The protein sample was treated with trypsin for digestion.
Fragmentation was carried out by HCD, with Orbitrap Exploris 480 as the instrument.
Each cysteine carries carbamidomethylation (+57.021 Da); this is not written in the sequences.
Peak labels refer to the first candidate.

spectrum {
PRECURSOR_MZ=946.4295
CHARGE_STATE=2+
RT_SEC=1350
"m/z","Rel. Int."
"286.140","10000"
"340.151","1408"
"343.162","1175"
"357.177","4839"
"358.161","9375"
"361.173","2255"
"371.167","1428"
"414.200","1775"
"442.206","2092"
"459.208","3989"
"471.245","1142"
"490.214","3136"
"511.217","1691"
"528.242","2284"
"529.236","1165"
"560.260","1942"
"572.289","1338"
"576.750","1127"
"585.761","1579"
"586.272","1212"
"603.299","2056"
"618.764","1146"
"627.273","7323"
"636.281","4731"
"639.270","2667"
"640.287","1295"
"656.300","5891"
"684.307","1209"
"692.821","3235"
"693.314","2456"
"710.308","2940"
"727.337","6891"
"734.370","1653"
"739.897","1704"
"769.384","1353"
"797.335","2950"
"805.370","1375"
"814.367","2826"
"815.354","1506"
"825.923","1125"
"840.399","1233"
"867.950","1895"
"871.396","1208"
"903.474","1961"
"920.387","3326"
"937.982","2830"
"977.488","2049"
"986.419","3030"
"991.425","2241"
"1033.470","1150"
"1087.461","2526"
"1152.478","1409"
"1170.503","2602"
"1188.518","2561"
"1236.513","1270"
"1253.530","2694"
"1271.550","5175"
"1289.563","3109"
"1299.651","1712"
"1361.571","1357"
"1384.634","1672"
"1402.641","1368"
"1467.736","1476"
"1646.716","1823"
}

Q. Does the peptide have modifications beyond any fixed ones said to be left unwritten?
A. No, none to report.

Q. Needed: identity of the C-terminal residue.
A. Asparagine (N)

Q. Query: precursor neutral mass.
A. A neutral mass of 1890.844 Da follows from (m/z − 1.00728) × 2.

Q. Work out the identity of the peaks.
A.
- 361.173: y3+ +DLN
- 490.214: y4+ +E
- 603.299: y5+ +L
- 286.140: b3+ +DVA
- 357.177: b4+ +A
- 414.200: b5+ +G
- 528.242: b6+ +N
- 656.300: b7+ +Q
- 727.337: b8+ +A
- 814.367: b9+ +S
- 871.396: b10+ +G
- 986.419: b11+ +D
- 1087.461: b12+ +T
- 1188.518: b13+ +T
- 1289.563: b14+ +T
- 1402.641: b15+ +L
- 1646.716: b17+ +ED
- 343.162: y3-H2O+
- 586.272: y5-NH3+
- 511.217: b6-NH3+
- 639.270: b7-NH3+
- 710.308: b8-NH3+
- 797.335: b9-NH3+
- 1170.503: b13-H2O+
- 1271.550: b14-H2O+
- 1384.634: b15-H2O+
- 340.151: internal-LED-H2O
- 358.161: internal-LED
- 371.167: internal-AGNQ
- 459.208: internal-TLED
- 471.245: internal-LEDL

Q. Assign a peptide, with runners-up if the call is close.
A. DVAAGNQASGDTTTLEDLN
Chance of being right: 0.99

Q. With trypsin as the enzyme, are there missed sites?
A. Missed cleavages: none.

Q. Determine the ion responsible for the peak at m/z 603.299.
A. At m/z 603.299 the ion is y5+, which denotes the last 5 residues (LEDLN), charge 1+.